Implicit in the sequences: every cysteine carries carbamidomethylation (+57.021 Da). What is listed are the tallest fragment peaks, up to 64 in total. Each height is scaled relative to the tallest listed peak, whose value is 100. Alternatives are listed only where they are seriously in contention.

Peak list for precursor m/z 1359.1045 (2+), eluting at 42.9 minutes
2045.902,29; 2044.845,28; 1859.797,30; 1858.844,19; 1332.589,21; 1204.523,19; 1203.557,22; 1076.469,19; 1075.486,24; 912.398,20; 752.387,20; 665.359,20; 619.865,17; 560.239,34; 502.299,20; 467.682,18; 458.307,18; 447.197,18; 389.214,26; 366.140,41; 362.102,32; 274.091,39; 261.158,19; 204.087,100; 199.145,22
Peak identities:
y2 +NK	261.158
y3 +Q	389.214
y4 +L	502.299
y5 +Y	665.359
y6 +S	752.387
y8 +YC	1075.486
y9 +Q	1203.557
y10 +E	1332.589
y15	2044.845
b2 +VV	199.145
b5 +MDD	560.239
b10-H2O	1204.523
int MDD	362.102
Possible peptides:
  VVMDDIWFDTYEQYCSYLQNK - 99%
Mods: only the fixed ones | Calculated mass: 2716.1825 Da | Intensity explained: 46% | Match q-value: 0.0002 | Observed mass: 2716.194 Da

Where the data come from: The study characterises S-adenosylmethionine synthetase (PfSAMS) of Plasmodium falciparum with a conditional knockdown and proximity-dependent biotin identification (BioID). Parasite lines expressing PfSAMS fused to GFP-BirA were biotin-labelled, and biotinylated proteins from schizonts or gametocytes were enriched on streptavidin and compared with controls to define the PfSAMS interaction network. Sample details: organism: Plasmodium falciparum; strain: NF54; extract: streptavidin pull-down of biotinylated proteins; method: nanoLC-MS/MS Orbitrap Exploris 480 DDA positive mode. The protease here was trypsin. Fragmentation was done with HCD.